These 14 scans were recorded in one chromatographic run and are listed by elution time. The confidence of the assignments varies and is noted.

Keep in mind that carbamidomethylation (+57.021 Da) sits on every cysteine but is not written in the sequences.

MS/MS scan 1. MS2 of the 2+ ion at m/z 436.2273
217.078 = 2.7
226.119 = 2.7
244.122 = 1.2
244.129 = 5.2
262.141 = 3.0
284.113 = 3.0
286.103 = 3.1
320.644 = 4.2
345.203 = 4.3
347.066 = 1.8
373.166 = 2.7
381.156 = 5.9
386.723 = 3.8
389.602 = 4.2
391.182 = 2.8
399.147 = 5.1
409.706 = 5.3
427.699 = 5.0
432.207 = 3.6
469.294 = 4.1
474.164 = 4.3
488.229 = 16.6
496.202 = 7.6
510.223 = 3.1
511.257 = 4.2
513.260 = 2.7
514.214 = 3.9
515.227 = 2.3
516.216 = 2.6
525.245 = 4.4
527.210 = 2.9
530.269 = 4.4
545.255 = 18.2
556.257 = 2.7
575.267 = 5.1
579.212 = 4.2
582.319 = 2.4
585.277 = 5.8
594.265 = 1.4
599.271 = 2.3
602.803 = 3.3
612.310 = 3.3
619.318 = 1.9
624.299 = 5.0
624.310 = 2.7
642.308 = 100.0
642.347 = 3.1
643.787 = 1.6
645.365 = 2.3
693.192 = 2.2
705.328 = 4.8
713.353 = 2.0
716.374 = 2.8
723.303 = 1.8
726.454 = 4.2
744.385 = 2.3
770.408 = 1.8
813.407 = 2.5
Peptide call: TKPGPEDK
Assignment confidence: 99%
Not ruled out: none found
Elemental formula: C37H62N10O14; Neutral mass: 870.440 Da
Assignments: y2-H2O = 244.129, y2 = 262.141, y3-H2O = 373.166, y3 = 391.182, GPED internal = 399.147, y4 = 488.229, PGPED internal = 496.202, y5 = 545.255, y6-H2O = 624.299, y6 = 642.308, y7 = 770.408

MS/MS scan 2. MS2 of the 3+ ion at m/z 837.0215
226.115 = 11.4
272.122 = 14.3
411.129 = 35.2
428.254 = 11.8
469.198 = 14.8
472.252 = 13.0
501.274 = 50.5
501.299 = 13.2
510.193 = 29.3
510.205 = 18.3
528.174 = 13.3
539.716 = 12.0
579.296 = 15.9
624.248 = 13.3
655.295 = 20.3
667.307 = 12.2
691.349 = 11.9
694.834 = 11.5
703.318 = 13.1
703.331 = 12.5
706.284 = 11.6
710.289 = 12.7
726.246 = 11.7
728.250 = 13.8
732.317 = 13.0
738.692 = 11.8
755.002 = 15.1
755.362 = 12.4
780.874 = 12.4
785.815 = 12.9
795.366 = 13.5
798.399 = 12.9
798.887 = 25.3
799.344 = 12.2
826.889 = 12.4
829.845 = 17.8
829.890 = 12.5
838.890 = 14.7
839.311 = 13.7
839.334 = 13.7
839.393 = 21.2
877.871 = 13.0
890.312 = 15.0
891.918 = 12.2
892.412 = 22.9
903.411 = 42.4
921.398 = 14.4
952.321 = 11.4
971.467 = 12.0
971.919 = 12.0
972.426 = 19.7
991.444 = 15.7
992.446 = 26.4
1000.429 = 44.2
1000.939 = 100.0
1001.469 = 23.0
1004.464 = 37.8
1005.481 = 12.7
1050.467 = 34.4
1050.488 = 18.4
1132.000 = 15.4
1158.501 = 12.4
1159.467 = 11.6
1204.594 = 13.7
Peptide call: CSYVGCGESQVDHSTIHSQETK
Assignment confidence: 90%
Not ruled out: none found
Elemental formula: C101H157N31O40S2; Neutral mass: 2508.043 Da
Assignments: b3 = 411.129, y8(2+) = 472.252, b4 = 510.205, y12(2+) = 691.349, y13(2+) = 755.362, y14(2+) = 798.887, y16(2+) = 891.918, y16(2+) M+1 = 892.412, y17(2+) = 971.919, y17(2+) M+1 = 972.426, y18-H2O(2+) = 991.444, y18(2+) = 1000.429, y18(2+) M+1 = 1000.939

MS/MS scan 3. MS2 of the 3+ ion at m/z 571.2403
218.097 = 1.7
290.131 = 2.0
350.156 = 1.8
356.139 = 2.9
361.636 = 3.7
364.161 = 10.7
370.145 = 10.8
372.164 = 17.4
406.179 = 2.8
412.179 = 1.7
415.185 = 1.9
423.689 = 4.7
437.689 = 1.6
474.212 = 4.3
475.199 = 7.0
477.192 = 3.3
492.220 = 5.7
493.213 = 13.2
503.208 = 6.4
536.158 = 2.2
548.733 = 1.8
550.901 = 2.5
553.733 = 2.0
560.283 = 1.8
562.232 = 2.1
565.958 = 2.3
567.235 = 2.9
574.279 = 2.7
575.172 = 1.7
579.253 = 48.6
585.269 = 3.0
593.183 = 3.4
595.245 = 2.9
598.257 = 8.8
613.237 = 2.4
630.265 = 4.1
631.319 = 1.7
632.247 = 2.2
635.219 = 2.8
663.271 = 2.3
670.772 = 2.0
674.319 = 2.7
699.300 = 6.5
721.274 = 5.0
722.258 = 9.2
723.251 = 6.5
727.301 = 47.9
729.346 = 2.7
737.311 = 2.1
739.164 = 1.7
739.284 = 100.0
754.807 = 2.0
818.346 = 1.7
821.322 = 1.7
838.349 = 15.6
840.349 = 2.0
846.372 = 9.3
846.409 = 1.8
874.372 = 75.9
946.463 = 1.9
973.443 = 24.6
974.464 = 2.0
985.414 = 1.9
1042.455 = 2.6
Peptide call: THMGGKPYTCSQCGK
Assignment confidence: 99%
Not ruled out: none found
Elemental formula: C69H110N22O23S3; Neutral mass: 1710.699 Da
Assignments: y5(2+) = 290.131, y6-NH3(2+) = 361.636, y3 = 364.161, y6(2+) = 370.145, y4-H2O = 474.212, y4-NH3 = 475.199, y4 = 492.220, CSQC internal = 536.158, y5-NH3 = 562.232, y5 = 579.253, y6-H2O = 721.274, y6-NH3 = 722.258, y13(2+) = 737.311, y6 = 739.284, b13(2+) = 754.807, y7 = 840.349, b9 = 973.443

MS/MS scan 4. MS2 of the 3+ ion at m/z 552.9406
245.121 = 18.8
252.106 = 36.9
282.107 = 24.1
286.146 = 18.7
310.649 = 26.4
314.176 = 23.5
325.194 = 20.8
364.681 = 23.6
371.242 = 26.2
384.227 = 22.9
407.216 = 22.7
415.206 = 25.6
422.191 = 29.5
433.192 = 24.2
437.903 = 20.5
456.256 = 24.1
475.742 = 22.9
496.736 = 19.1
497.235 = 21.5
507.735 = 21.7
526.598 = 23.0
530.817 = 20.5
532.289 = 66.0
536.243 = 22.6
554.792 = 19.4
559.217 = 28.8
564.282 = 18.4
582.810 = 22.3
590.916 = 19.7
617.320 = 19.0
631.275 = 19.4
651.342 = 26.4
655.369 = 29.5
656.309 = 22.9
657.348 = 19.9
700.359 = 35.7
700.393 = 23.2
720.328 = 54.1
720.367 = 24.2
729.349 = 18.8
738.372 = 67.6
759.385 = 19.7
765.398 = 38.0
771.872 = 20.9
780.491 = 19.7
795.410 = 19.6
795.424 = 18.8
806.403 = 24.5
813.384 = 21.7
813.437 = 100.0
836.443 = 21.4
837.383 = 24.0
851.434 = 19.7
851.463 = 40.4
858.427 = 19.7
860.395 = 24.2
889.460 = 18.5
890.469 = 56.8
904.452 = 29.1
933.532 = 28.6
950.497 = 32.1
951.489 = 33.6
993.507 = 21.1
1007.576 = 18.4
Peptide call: EESFTIHGTHFPVR
Assignment confidence: 90%
Not ruled out: none found
Elemental formula: C75H109N21O22; Neutral mass: 1655.800 Da
Assignments: y3 = 371.242, y7(2+) = 407.216, y11(3+) = 437.903, y8(2+) = 475.742, y9(2+) = 532.289, y10(2+) = 582.810, y5 = 655.369, y7-H2O = 795.424, y7 = 813.437, y8 = 950.497

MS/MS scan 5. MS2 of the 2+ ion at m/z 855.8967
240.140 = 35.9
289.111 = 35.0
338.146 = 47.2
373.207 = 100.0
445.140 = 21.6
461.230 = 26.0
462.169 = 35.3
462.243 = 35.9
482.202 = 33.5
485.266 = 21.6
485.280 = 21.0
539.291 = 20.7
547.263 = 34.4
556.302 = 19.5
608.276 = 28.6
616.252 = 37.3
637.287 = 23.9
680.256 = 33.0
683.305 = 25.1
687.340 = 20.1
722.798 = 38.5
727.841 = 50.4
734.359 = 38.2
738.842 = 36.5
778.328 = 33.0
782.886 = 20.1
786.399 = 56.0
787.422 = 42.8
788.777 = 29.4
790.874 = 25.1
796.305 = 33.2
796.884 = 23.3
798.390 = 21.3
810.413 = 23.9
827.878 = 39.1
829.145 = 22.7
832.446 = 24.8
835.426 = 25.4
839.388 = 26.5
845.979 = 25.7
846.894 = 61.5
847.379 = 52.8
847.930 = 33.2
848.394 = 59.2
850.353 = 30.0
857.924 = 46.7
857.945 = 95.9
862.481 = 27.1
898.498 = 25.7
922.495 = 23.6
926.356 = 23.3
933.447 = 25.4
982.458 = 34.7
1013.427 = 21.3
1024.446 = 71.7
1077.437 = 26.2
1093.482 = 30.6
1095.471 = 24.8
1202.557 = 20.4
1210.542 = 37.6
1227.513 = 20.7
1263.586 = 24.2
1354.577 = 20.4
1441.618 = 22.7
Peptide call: GVLSQAMVM(+15.99)CASSPEK
Assignment confidence: 99%
Not ruled out: none found
Elemental formula: C69H119N19O25S3; Neutral mass: 1709.779 Da
Assignments: y3 = 373.207, b5 = 485.266, b6-NH3 = 539.291, y5 = 547.263, b6 = 556.302, b7 = 687.340, y7 = 778.328, b8 = 786.399, precursor-H2O(2+) = 846.894, precursor-NH3(2+) = 847.379, b9 = 933.447, y9 = 1024.446, b10 = 1093.482, y12 = 1354.577, y13 = 1441.618

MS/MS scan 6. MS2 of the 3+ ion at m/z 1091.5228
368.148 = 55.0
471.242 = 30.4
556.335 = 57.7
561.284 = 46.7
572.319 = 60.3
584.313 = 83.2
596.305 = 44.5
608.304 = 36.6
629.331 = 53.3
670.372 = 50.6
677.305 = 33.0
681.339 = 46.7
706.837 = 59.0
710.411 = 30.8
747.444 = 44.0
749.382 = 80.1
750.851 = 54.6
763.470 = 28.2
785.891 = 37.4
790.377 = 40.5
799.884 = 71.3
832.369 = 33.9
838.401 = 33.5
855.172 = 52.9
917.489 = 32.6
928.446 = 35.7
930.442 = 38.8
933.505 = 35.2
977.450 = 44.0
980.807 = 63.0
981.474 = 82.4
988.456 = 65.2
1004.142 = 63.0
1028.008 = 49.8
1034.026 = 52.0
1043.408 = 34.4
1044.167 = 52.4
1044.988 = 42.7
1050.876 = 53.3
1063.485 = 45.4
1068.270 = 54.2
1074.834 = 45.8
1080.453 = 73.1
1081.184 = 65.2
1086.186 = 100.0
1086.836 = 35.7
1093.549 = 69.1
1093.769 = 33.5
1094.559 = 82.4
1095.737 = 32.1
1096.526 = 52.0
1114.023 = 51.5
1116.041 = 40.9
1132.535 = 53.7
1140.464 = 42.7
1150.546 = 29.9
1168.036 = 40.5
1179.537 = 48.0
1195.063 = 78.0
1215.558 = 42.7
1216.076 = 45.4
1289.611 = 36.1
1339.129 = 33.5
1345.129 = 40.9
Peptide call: VYAHIYHQHFDSVMQLQEEAHLNTSFK
Assignment confidence: 90%
Not ruled out: none found
Elemental formula: C148H214N40O43S; Neutral mass: 3271.547 Da
Assignments: b4 = 471.242, b5 = 584.313, y5 = 596.305, b13-H2O(2+) = 790.377, y14(2+) = 838.401, y8 = 917.489, y25(3+) = 1004.142, b18(2+) = 1114.023, b9-NH3 = 1132.535, y20(2+) = 1195.063, b22(2+) = 1339.129, y22(2+) = 1345.129

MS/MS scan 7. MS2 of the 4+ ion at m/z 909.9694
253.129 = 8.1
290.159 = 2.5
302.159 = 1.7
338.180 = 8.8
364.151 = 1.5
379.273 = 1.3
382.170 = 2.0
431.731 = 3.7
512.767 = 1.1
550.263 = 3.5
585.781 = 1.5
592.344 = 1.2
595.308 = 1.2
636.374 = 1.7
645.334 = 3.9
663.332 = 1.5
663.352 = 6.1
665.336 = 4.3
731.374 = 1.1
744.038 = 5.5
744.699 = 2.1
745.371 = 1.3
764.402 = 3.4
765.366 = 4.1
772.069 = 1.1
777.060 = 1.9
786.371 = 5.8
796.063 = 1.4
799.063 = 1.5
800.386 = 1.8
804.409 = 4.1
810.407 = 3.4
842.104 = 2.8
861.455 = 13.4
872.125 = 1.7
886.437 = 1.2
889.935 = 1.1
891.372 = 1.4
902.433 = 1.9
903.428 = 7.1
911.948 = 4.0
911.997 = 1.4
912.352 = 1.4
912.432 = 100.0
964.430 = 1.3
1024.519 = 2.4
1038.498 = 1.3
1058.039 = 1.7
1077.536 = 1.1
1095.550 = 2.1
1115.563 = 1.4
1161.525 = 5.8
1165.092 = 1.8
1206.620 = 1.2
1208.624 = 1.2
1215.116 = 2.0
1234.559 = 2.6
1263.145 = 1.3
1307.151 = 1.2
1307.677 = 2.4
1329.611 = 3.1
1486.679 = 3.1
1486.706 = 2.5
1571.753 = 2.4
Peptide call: ELVLHYQHTSLVQHNDSLNVTLAYPVYAQQR
Assignment confidence: 90%
Not ruled out: none found
Elemental formula: C163H250N46O49; Neutral mass: 3635.848 Da
Assignments: y8(2+) = 512.767, b5 = 592.344, y5 = 665.336, y6 = 764.402, b21(3+) = 810.407, y7 = 861.455, y8 = 1024.519, b18(2+) = 1058.039, y9 = 1095.550, b21-NH3(2+) = 1206.620, b10 = 1208.624, b21(2+) = 1215.116, b22-NH3(2+) = 1263.145, b23(2+) = 1307.151

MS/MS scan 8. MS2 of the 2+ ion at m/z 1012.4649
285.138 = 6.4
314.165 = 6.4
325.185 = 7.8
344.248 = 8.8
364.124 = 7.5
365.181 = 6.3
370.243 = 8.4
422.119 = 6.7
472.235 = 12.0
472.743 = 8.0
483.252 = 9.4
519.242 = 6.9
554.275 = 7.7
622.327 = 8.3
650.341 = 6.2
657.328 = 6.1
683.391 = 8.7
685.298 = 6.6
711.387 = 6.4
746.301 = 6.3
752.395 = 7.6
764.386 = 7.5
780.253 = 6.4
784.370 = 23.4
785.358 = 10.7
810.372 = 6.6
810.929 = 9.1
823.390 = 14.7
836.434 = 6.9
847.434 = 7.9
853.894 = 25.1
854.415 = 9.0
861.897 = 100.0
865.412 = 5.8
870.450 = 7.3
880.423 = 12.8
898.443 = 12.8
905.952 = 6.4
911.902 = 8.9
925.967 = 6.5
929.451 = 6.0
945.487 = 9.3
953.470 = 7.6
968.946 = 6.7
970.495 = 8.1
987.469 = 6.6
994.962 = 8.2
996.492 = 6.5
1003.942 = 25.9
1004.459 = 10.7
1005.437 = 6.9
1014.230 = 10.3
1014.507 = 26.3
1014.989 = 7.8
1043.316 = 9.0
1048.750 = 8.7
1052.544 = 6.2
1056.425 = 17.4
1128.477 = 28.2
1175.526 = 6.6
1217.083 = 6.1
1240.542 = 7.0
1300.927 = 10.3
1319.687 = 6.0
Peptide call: WDPTGNLLASCSDDMTLK
Assignment confidence: 60%
Not ruled out: something unlisted (40%)
Neutral mass: 2022.915 Da
Assignments: PTGNL internal = 483.252, b7 = 784.370, y16(2+) = 861.897, b8-NH3 = 880.423, precursor-NH3(2+) = 1003.942, y9 = 1056.425, y11 = 1240.542

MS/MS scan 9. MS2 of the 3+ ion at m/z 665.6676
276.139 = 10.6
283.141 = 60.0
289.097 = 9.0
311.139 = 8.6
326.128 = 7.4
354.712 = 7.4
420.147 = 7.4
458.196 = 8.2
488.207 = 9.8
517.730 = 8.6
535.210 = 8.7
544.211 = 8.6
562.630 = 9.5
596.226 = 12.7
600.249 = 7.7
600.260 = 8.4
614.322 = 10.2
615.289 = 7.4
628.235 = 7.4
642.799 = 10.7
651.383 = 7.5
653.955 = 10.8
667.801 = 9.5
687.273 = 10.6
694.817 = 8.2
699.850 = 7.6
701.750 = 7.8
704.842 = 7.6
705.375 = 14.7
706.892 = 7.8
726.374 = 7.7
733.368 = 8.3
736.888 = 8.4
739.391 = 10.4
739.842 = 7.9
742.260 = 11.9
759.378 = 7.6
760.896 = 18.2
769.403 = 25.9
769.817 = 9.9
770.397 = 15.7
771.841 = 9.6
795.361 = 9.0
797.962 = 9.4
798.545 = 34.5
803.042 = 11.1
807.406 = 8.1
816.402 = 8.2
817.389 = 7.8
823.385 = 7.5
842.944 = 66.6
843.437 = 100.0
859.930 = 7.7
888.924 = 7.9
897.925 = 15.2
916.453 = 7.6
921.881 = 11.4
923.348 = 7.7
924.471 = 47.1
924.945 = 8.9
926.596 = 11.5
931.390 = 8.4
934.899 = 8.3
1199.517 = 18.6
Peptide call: FYFQCEGHEPTLLLIK
Assignment confidence: 90%
Not ruled out: none found
Elemental formula: C94H139N21O25S; Neutral mass: 1993.981 Da
Assignments: a2 = 283.141, b2 = 311.139, b8(2+) = 535.210, y12(2+) = 705.375, y13-NH3(2+) = 760.896, y13(2+) = 769.403, y14(2+) = 842.944, b15-NH3(2+) = 916.453, y15(2+) = 924.471, b15(2+) = 924.945, y8 = 926.596

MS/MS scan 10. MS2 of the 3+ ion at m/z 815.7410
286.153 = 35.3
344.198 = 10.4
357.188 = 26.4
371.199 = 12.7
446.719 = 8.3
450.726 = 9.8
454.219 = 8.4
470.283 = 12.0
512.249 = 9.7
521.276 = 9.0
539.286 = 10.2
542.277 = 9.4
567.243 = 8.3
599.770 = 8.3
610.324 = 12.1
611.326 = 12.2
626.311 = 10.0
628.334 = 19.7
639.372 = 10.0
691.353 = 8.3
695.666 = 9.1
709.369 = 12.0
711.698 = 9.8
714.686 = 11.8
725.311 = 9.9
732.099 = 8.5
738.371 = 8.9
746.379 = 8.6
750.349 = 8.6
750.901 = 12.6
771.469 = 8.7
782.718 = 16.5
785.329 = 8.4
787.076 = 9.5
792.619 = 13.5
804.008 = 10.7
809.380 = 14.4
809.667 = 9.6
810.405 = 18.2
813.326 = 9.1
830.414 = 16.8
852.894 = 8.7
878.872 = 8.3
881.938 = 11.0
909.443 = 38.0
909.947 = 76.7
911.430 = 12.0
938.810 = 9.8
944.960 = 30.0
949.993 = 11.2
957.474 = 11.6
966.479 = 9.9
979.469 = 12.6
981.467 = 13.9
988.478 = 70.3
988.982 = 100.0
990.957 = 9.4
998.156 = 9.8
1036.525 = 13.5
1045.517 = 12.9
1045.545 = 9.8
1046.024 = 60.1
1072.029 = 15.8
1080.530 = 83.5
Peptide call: VWALSAGTCLNTLTGHTEWVTK
Assignment confidence: 90%
Not ruled out: none found
Elemental formula: C109H169N29O33S; Neutral mass: 2444.201 Da
Assignments: b2 = 286.153, b3 = 357.188, y7(2+) = 450.726, b4 = 470.283, b5-H2O = 539.286, b6-H2O = 610.324, b6 = 628.334, y6-NH3 = 746.379, y21(3+) = 782.718, y14(2+) = 830.414, y16(2+) = 909.443, y16(2+) M+1 = 909.947, y17(2+) = 944.960, y8 = 957.474, y18-H2O(2+) = 979.469, y18(2+) = 988.478, y18(2+) M+1 = 988.982, y19-NH3(2+) = 1036.525, y20-NH3(2+) = 1072.029, y20(2+) = 1080.530

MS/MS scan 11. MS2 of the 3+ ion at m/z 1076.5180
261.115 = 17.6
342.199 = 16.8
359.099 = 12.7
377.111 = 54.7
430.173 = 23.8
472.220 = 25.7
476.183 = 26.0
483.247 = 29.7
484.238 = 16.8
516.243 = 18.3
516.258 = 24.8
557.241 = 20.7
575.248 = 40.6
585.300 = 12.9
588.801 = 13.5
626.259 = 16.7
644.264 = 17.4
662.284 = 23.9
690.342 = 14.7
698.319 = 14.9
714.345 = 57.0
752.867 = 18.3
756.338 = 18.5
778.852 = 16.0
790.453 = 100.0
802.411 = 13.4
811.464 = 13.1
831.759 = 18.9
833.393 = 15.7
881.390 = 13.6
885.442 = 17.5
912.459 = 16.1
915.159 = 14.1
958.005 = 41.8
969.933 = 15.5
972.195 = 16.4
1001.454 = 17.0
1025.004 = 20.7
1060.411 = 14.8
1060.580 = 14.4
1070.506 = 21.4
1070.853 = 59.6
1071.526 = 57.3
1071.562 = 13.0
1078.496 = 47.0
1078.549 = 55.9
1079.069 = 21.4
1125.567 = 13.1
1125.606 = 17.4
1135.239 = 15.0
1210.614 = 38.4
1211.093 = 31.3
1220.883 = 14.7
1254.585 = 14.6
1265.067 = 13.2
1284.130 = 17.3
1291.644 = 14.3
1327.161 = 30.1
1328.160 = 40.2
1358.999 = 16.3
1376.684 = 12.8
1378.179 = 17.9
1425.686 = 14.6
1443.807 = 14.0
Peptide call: ESCVVSFYLSADHELLSPTNYHFLSSPK
Assignment confidence: 60%
Not ruled out: something unlisted (40%)
Neutral mass: 3226.532 Da
Assignments: b3-H2O = 359.099, b3 = 377.111, b4 = 476.183, b5-H2O = 557.241, b5 = 575.248, b6-H2O = 644.264, b6 = 662.284, precursor-H2O(3+) = 1070.506, precursor-NH3(3+) = 1070.853, y23(2+) = 1327.161, y24(2+) = 1376.684

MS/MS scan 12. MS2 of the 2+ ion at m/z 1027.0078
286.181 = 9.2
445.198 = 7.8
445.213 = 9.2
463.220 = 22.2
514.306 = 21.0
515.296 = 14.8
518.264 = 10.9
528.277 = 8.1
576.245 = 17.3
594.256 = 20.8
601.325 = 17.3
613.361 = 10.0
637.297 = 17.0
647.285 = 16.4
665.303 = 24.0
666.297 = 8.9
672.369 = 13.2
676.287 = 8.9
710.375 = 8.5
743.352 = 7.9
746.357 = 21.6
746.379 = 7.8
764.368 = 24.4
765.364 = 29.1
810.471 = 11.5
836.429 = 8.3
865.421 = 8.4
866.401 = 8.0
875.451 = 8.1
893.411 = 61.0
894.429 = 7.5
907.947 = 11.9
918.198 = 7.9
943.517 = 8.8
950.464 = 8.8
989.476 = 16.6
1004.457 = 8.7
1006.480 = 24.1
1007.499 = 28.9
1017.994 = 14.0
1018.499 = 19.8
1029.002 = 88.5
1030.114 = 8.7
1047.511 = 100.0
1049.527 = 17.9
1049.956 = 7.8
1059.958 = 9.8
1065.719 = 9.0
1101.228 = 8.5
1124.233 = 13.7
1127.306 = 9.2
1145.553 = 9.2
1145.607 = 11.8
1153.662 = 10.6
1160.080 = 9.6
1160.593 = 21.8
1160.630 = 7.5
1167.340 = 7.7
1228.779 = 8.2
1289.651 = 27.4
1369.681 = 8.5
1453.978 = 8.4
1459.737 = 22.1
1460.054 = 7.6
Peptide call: M(+15.99)TLTMAVELPDSFSPELR
Assignment confidence: 98%
Not ruled out: none found
Elemental formula: C89H145N21O30S2; Neutral mass: 2052.001 Da
Assignments: b4-H2O = 445.213, b4 = 463.220, y4 = 514.306, b5-H2O = 576.245, b5 = 594.256, y5 = 601.325, b6-H2O = 647.285, b6 = 665.303, b7-H2O = 746.357, b7 = 764.368, a8 = 865.421, b8 = 893.411, y8 = 950.464, b9 = 1006.480, precursor-H2O(2+) = 1017.994, precursor-NH3(2+) = 1018.499, y9 = 1047.511, y10 = 1160.593, y11 = 1289.651, y13 = 1459.737

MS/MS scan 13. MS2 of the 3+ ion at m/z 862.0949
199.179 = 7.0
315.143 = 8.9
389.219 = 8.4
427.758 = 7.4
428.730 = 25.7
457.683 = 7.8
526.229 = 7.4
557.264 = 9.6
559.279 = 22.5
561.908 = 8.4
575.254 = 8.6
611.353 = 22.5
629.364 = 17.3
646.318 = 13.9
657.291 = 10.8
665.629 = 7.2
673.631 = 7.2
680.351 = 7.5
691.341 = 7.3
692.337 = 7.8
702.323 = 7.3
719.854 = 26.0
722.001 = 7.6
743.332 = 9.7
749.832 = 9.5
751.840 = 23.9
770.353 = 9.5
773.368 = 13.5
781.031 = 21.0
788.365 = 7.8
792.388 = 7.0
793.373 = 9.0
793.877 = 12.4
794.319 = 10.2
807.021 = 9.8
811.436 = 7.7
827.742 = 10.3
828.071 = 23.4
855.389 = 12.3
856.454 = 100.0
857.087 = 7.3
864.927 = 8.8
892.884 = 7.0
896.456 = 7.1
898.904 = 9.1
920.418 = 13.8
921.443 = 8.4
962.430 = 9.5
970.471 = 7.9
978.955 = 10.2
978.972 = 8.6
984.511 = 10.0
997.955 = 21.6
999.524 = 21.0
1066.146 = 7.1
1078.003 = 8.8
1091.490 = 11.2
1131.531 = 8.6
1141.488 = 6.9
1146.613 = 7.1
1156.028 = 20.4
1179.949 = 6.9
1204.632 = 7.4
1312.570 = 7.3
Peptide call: LLPASFPCIFGPGENQPLSPEASR
Assignment confidence: 90%
Not ruled out: none found
Elemental formula: C116H178N30O35S; Neutral mass: 2583.263 Da
Assignments: a2 = 199.179, y6-NH3(2+) = 315.143, y8(2+) = 428.730, PGENQ internal = 526.229, y5 = 559.279, b6-H2O = 611.353, b6 = 629.364, y6 = 646.318, y13(2+) = 691.341, y14(2+) = 719.854, y15(2+) = 793.373, y15(2+) M+1 = 793.877, y8 = 856.454, y17-NH3(2+) = 921.443, y9 = 984.511, b9 = 999.524, b10 = 1146.613

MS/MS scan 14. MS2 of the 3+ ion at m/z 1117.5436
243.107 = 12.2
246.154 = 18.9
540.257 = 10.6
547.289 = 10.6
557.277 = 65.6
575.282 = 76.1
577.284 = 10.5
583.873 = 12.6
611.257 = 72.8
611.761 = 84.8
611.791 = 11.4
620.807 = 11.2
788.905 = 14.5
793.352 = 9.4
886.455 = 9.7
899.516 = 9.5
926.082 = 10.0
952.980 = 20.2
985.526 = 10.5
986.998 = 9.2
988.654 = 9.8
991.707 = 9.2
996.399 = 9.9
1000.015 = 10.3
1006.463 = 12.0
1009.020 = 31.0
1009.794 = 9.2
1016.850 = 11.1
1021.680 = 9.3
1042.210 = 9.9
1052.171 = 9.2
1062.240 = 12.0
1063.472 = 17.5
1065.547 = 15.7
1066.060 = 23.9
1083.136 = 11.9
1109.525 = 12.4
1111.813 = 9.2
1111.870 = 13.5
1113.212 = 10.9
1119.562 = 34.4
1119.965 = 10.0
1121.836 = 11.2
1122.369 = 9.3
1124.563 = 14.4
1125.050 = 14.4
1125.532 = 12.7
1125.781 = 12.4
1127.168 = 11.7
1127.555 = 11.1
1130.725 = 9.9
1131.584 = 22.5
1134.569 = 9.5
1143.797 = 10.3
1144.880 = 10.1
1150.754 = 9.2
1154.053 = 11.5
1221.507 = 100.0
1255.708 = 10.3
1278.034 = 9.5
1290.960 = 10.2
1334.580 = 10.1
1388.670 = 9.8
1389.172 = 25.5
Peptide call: TICTVPLIDVINGNTYEIIPQGGGDEDGYAR
Assignment confidence: 60%
Not ruled out: something unlisted (40%)
Neutral mass: 3349.609 Da
Assignments: QGG internal = 243.107, y2 = 246.154, a5 = 547.289, b5-H2O = 557.277, b5 = 575.282, y12(2+) = 611.257, y12(2+) M+1 = 611.761, y10 = 996.399, y20(2+) = 1063.472, precursor-NH3(3+) = 1111.870, y12 = 1221.507, y13 = 1334.580, y26(2+) = 1388.670, y26(2+) M+1 = 1389.172

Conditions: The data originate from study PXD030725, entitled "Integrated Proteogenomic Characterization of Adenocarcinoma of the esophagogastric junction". Species sampled: Homo sapiens. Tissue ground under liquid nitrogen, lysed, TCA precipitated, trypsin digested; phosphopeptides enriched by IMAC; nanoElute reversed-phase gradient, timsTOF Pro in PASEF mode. Digest: trypsin.